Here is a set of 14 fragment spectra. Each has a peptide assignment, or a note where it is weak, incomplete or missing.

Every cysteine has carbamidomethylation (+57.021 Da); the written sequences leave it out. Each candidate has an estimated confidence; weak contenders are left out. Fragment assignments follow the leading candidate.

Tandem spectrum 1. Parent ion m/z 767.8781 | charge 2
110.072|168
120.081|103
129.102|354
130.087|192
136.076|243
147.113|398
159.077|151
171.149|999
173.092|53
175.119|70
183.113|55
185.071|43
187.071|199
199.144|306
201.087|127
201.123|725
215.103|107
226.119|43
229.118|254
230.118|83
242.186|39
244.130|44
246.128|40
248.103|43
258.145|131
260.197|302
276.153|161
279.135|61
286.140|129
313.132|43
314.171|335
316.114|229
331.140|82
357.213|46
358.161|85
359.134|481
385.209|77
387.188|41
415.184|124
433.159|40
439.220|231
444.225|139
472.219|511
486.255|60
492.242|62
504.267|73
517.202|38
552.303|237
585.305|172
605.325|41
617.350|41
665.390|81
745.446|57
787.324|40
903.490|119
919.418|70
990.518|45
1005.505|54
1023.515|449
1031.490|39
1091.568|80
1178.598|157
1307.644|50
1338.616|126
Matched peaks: 147.113 [y1], 260.197 [y2], 504.267 [y4], 617.350 [y5], 745.446 [y6], 229.118 [b2], 358.161 [b3], 1031.490 [b9], 129.102 [y1-H2O], 130.087 [y1-NH3], 242.186 [y2-H2O], 357.213 [y3-H2O], 486.255 [y4-H2O], 201.123 [a2], 433.159 [internal STED]
Putative peptide: DLESTEDKIEDLK
Confidence in the match: firm
PTMs: none; From protein: SFRICE_002862 (SFRICE_002862, A0A2H1V5X6); Residues whose order the peaks leave open: D1-L2, S4-D7, E10-D11

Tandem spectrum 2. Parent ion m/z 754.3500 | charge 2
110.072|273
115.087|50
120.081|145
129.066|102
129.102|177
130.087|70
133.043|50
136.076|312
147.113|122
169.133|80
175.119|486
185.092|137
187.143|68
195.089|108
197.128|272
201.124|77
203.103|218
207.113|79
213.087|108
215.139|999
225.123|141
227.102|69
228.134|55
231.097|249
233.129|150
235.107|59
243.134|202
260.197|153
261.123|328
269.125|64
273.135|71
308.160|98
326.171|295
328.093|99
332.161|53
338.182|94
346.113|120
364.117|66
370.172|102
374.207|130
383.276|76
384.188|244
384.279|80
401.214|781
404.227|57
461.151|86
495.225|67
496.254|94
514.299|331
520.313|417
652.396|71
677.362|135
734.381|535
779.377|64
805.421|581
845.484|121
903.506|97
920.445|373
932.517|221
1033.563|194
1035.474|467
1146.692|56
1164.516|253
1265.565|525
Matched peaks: 175.119 [y1], 401.214 [y3], 514.299 [y4], 677.362 [y5], 734.381 [y6], 805.421 [y7], 920.445 [y8], 1035.474 [y9], 1164.516 [y10], 1265.565 [y11], 243.134 [b2], 384.188 [y3-NH3], 225.123 [b2-H2O], 326.171 [b3-H2O], 215.139 [a2], 129.066 [internal AG], 203.103 [internal TE-CO], 213.087 [internal TE-H2O], 227.102 [internal PE], 231.097 [internal TE], 374.207 [internal YLP], 461.151 [internal TEDD], 136.076 [imm(Y)]
Putative peptide: EITEDDAGYLPER
Confidence in the match: firm
PTMs: none; Residues whose order the peaks leave open: E1-I2, P11-E12

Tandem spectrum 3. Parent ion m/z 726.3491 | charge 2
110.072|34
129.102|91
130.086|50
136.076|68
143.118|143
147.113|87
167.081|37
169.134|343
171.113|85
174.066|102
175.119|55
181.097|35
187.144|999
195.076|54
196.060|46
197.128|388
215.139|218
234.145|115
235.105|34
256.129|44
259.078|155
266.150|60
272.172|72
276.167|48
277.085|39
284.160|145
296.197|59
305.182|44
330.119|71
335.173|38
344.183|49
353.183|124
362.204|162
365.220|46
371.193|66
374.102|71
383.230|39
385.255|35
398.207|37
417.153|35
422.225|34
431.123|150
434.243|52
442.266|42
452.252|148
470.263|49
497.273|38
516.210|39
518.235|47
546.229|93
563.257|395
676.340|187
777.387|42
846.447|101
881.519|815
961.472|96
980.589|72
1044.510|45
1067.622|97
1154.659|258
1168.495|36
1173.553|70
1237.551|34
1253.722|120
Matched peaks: 147.113 [y1], 234.145 [y2], 422.225 [y4], 1168.495 [y10], 171.113 [b2], 129.102 [y1-H2O], 130.086 [y1-NH3], 777.387 [y7-H2O], 518.235 [y9-H2O++], 143.118 [a2]
Putative peptide: AVIDEELMETSSK
Confidence in the match: fair

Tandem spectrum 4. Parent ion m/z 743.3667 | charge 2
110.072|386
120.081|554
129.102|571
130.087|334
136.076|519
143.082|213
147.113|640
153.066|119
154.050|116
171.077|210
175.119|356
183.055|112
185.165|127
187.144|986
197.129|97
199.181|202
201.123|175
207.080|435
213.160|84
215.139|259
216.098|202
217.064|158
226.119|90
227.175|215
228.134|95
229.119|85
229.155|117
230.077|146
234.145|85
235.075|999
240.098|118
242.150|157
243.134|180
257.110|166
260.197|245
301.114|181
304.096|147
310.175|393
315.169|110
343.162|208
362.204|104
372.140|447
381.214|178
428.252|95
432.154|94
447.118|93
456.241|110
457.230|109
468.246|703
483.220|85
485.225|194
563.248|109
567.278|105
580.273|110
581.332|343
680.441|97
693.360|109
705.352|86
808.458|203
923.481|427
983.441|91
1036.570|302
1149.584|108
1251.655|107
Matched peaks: 147.113 [y1], 310.175 [y2], 381.214 [y3], 468.246 [y4], 581.332 [y5], 808.458 [y7], 923.481 [y8], 1036.570 [y9], 1251.655 [y11], 235.075 [b2], 563.248 [b5], 129.102 [y1-H2O], 130.087 [y1-NH3], 171.077 [b2-CH4SO], 217.064 [b2-H2O], 304.096 [b3-H2O], 432.154 [b4-H2O], 207.080 [a2], 199.181 [internal II-CO], 201.123 [internal IS], 216.098 [internal SQ], 227.175 [internal II], 228.134 [internal NI], 229.119 [internal LD], 230.077 [internal DN], 242.150 [internal QL], 343.162 [internal LDN], 428.252 [internal NIIS], 136.076 [imm(Y)]
Putative peptide: M(+15.99)SSQLDNIISAYK
Confidence in the match: firm
PTMs: oxidation on M1; From protein: acylaminoacyl-peptidase (SFRICE_008202, A0A2H1VYT8); Residues whose order the peaks leave open: M1-S2, S3-Q4, N7-I8

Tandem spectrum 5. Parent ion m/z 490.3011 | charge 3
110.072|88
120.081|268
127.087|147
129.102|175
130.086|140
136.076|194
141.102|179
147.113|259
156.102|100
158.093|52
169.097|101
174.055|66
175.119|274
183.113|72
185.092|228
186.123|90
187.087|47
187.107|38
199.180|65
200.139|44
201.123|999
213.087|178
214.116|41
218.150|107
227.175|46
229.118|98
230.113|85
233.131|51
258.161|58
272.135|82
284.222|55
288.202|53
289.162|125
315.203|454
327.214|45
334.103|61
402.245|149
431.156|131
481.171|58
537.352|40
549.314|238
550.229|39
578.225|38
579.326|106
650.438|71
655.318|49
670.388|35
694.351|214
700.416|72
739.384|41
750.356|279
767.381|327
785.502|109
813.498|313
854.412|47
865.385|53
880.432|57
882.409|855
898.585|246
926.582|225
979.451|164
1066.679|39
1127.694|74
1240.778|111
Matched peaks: 147.113 [y1], 218.150 [y2], 315.203 [y3], 1127.694 [y10], 1240.778 [y11], 229.118 [b2], 129.102 [y1-H2O], 130.086 [y1-NH3], 200.139 [y2-H2O], 201.123 [a2], 327.214 [internal IGR], 136.076 [imm(Y)]
Putative peptide: DIIGRPIIYIPAK
Confidence in the match: good
PTMs: none; From protein: SFRICE_007636 (LOC118263421, A0A2H1V2F7); Residues whose order the peaks leave open: D1-I2, G4-I10

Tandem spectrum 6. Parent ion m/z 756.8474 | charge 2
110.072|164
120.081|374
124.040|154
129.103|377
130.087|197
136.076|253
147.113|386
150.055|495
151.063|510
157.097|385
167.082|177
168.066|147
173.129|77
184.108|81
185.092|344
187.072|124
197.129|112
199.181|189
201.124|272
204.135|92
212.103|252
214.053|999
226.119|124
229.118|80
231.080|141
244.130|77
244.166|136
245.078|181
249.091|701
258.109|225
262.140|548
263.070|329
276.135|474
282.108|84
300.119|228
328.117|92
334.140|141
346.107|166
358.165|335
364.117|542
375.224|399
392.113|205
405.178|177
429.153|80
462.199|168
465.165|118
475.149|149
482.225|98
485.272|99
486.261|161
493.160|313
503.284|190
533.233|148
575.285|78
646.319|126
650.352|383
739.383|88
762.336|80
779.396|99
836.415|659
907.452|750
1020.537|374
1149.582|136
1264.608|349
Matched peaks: 147.113 [y1], 262.140 [y2], 375.224 [y3], 503.284 [y4], 650.352 [y5], 779.396 [y6], 836.415 [y7], 907.452 [y8], 1020.537 [y9], 1149.582 [y10], 1264.608 [y11], 249.091 [b2], 364.117 [b3], 493.160 [b4], 129.103 [y1-H2O], 130.087 [y1-NH3], 244.130 [y2-H2O], 485.272 [y4-H2O], 486.261 [y4-NH3], 185.092 [b2-CH4SO], 231.080 [b2-H2O], 300.119 [b3-CH4SO], 346.107 [b3-H2O], 475.149 [b4-H2O], 465.165 [a4], 187.072 [internal GE], 201.124 [internal ID-CO], 229.118 [internal ID], 245.078 [internal DE], 258.109 [internal AGE], 263.070 [internal M(+15.99)D], 276.135 [internal FQ], 334.140 [internal GEF], 392.113 [internal M(+15.99)DE], 405.178 [internal EFQ], 462.199 [internal GEFQ], 120.081 [imm(F)]
Putative peptide: TM(+15.99)DELAGEFQIDK
Confidence in the match: firm
PTMs: oxidation on M2; Residues whose order the peaks leave open: T1-M2

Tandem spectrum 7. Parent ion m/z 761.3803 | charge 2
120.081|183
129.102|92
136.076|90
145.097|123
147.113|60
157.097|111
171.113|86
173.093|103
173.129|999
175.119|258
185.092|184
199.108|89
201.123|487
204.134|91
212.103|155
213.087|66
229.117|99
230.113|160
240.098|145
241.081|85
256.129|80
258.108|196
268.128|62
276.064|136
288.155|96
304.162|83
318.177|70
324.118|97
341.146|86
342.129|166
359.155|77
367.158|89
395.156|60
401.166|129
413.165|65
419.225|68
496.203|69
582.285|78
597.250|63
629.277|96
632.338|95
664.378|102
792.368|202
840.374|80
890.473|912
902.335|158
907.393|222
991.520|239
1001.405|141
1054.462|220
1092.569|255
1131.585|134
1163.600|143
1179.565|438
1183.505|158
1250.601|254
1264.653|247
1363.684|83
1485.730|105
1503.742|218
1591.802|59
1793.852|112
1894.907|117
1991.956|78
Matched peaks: 175.119 [y1], 664.378 [y6], 890.473 [y8], 991.520 [y9], 1092.569 [y10], 1163.600 [y11], 1264.653 [y12], 258.108 [b2], 359.155 [b3], 240.098 [b2-H2O], 241.081 [b2-NH3], 341.146 [b3-H2O], 342.129 [b3-NH3], 413.165 [b4-NH3], 840.374 [b8-H2O], 230.113 [a2], 136.076 [imm(Y)]
Putative peptide: QETATTPEYAALAR
Confidence in the match: firm
PTMs: none; Residues whose order the peaks leave open: Q1-E2, P7-E8, Y9-A13

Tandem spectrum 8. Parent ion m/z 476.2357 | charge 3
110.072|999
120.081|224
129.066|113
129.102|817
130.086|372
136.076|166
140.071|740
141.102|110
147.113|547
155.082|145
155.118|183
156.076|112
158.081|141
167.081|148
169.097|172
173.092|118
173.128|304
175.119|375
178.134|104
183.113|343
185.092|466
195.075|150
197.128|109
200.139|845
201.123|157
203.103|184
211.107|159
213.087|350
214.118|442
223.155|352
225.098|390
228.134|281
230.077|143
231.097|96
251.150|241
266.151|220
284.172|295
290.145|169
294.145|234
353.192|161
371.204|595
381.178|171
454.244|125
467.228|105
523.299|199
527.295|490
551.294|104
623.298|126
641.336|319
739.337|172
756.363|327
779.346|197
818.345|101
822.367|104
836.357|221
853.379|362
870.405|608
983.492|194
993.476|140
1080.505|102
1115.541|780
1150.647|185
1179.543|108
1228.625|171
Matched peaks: 147.113 [y1], 284.172 [y2], 371.204 [y3], 527.295 [y5], 641.336 [y6], 756.363 [y7], 870.405 [y8], 983.492 [y9], 231.097 [b2], 129.102 [y1-H2O], 130.086 [y1-NH3], 353.192 [y3-H2O], 739.337 [y7-NH3], 853.379 [y8-NH3], 1080.505 [y10-NH3], 213.087 [b2-H2O], 203.103 [a2], 110.072 [imm(H)]
Putative peptide: ETVNLNDNGVSHK
Confidence in the match: firm
PTMs: none; Residues whose order the peaks leave open: E1-T2, V3-N4, G9-V10

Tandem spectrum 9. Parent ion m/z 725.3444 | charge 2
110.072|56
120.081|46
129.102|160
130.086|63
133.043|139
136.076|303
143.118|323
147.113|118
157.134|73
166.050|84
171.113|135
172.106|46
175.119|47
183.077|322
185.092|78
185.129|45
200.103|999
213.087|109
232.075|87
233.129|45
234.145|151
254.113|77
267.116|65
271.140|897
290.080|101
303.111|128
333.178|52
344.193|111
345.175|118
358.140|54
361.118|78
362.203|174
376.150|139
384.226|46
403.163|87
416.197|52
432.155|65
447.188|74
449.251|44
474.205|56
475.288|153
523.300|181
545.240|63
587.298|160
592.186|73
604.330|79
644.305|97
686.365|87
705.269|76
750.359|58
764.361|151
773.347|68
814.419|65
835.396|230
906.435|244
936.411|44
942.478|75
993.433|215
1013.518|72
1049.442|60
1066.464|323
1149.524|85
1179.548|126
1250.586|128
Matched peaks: 147.113 [y1], 234.145 [y2], 362.203 [y3], 475.288 [y4], 604.330 [y5], 764.361 [y6], 835.396 [y7], 906.435 [y8], 1066.464 [y9], 1179.548 [y10], 1250.586 [y11], 200.103 [b2], 271.140 [b3], 384.226 [b4], 129.102 [y1-H2O], 130.086 [y1-NH3], 344.193 [y3-H2O], 345.175 [y3-NH3], 587.298 [y5-NH3], 1049.442 [y9-NH3], 183.077 [b2-NH3], 254.113 [b3-NH3], 172.106 [a2], 157.134 [internal AL-CO], 185.129 [internal AL], 232.075 [internal CA], 290.080 [internal CE], 303.111 [internal CAA], 361.118 [internal ACE], 403.163 [internal CEI], 416.197 [internal ALCA], 432.155 [internal AACE], 474.205 [internal ACEI], 133.043 [imm(C(cam))]
Putative peptide: AQALCAACEIQSK
Confidence in the match: firm
PTMs: only the fixed ones; Residues whose order the peaks leave open: A1-Q2

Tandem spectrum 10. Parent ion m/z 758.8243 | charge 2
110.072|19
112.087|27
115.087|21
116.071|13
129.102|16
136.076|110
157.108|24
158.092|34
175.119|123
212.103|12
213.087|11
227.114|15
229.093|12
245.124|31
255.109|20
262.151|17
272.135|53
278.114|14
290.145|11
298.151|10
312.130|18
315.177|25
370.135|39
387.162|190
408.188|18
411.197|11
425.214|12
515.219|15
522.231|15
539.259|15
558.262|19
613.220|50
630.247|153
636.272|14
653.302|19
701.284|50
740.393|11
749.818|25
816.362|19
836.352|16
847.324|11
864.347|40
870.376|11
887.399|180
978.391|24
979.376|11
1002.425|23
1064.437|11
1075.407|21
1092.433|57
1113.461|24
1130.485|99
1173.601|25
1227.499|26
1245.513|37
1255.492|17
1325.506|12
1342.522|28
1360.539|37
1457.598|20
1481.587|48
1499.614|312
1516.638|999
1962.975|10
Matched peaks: 175.119 [y1], 262.151 [y2], 425.214 [y3], 539.259 [y4], 653.302 [y5], 816.362 [y6], 887.399 [y7], 1002.425 [y8], 1130.485 [y9], 1245.513 [y10], 1360.539 [y11], 272.135 [b2], 387.162 [b3], 515.219 [b4], 630.247 [b5], 701.284 [b6], 864.347 [b7], 978.391 [b8], 1092.433 [b9], 1255.492 [b10], 1342.522 [b11], 157.108 [y1-H2O], 158.092 [y1-NH3], 245.124 [y2-NH3], 408.188 [y3-NH3], 522.231 [y4-NH3], 636.272 [y5-NH3], 870.376 [y7-NH3], 1113.461 [y9-NH3], 1227.499 [y10-H2O], 255.109 [b2-NH3], 370.135 [b3-NH3], 613.220 [b5-NH3], 847.324 [b7-NH3], 1075.407 [b9-NH3], 1325.506 [b11-NH3], 836.352 [a7], 1064.437 [a9], 749.818 [prec-H2O++], 1516.638 [prec], 229.093 [internal NN], 278.114 [internal YN], 112.087 [imm(R-NH3)], 136.076 [imm(Y)]
Putative peptide: RDDQDAYNNYSR
Confidence in the match: firm
PTMs: none; Residues whose order the peaks leave open: none

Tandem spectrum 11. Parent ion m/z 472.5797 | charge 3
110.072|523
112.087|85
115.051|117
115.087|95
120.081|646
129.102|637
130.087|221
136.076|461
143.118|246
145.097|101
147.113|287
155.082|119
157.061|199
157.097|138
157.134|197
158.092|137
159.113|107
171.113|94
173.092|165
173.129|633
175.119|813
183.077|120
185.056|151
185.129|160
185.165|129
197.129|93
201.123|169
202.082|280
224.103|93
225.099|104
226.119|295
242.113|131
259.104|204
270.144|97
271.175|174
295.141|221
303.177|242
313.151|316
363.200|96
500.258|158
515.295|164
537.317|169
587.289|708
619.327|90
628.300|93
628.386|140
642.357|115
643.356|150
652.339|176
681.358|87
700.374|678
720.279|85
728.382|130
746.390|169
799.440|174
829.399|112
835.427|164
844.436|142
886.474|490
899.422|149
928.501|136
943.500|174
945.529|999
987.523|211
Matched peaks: 175.119 [y1], 363.200 [y3], 500.258 [y4], 587.289 [y5], 700.374 [y6], 799.440 [y7], 886.474 [y8], 987.523 [y9], 202.082 [b2], 259.104 [b3], 158.092 [y1-NH3], 185.056 [b2-NH3], 110.072 [imm(H)], 112.087 [imm(R-NH3)]
Putative peptide: SNGVATSVISHTSR
Confidence in the match: firm
PTMs: none; Residues whose order the peaks leave open: S1-N2, V4-A5, T12-S13

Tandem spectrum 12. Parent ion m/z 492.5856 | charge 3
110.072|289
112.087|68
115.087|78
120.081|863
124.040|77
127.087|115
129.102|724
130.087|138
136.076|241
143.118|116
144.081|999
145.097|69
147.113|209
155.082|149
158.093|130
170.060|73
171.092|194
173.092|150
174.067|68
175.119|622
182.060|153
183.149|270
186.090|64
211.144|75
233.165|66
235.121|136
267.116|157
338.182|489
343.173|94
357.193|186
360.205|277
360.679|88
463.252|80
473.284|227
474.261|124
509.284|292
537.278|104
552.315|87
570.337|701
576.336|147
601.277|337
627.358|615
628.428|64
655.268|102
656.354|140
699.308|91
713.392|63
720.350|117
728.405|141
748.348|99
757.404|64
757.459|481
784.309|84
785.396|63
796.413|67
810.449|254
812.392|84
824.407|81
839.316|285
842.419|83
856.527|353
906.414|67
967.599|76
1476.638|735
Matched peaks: 175.119 [y1], 473.284 [y4], 570.337 [y5], 627.358 [y6], 728.405 [y7], 357.193 [b3], 601.277 [b5], 748.348 [b6], 906.414 [b8], 158.093 [y1-NH3], 343.173 [y3-NH3], 537.278 [b5-CH4SO], 785.396 [b7-CH4SO], 842.419 [b8-CH4SO], 173.092 [a2], 720.350 [a6], 112.087 [imm(R-NH3)], 120.081 [imm(F)]
Putative peptide: AERPM(+15.99)FTGPINAR
Confidence in the match: firm
PTMs: oxidation on M5; From protein: alpha-1,2-Mannosidase (LOC118263656, A0A9R0E6P9); Residues whose order the peaks leave open: A1-R3, P4-M5, I10-A12

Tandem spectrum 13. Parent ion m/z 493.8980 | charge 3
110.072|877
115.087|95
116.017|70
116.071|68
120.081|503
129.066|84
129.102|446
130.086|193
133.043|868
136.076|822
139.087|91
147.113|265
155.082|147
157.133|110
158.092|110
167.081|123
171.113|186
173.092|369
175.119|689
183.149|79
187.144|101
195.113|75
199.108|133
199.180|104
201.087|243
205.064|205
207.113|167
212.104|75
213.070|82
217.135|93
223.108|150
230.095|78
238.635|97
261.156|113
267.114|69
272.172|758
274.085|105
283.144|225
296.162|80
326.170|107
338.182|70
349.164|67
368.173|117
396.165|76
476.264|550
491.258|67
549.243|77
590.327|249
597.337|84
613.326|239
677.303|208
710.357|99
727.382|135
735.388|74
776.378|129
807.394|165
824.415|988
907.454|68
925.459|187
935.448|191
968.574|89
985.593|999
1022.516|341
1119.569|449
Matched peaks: 175.119 [y1], 476.264 [y4], 238.635 [y4++], 613.326 [y5], 824.415 [y7], 925.459 [y8], 1022.516 [y9], 1119.569 [y10], 201.087 [b2], 158.092 [y1-NH3], 807.394 [y7-NH3], 907.454 [y8-H2O], 173.092 [a2], 296.162 [internal PPT], 349.164 [internal PNH], 110.072 [imm(H)], 120.081 [imm(F)], 133.043 [imm(C(cam))]
Putative peptide: AECPPTPNHPFGR
Confidence in the match: firm
PTMs: only the fixed ones; Residues whose order the peaks leave open: A1-E2, P7-N8, P10-G12

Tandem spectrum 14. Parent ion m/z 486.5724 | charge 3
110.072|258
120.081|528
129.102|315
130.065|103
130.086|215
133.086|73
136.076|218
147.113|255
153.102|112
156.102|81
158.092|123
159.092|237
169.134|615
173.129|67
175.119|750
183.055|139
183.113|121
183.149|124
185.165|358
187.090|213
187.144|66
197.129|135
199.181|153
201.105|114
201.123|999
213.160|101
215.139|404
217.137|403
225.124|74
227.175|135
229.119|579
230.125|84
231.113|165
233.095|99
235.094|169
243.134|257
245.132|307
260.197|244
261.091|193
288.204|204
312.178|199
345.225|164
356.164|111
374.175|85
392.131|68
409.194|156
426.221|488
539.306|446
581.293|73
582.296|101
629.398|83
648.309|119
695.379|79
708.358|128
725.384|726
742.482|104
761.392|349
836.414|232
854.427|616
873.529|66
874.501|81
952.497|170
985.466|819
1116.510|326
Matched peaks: 175.119 [y1], 312.178 [y2], 426.221 [y3], 539.306 [y4], 725.384 [y5], 854.427 [y6], 985.466 [y7], 1116.510 [y8], 229.119 [b2], 158.092 [y1-NH3], 409.194 [y3-NH3], 708.358 [y5-NH3], 836.414 [y6-H2O], 201.123 [a2], 215.139 [internal EL-CO], 217.137 [internal LM-CO], 225.124 [internal EL-H2O], 233.095 [internal ME-CO], 243.134 [internal EL], 245.132 [internal LM], 261.091 [internal ME], 356.164 [internal ELM-H2O], 374.175 [internal ELM], 392.131 [internal MME], 110.072 [imm(H)], 159.092 [imm(W)]
Putative peptide: VELMMEWLNHR
Confidence in the match: firm
PTMs: none; Residues whose order the peaks leave open: V1-E2

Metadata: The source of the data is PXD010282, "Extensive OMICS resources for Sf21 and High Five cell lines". Species in the dataset: Spodoptera frugiperda and Trichoplusia ni. Digestion: trypsin. Peaks come from MaxQuant's processed lists, in which most multiply charged fragments are given as 1+.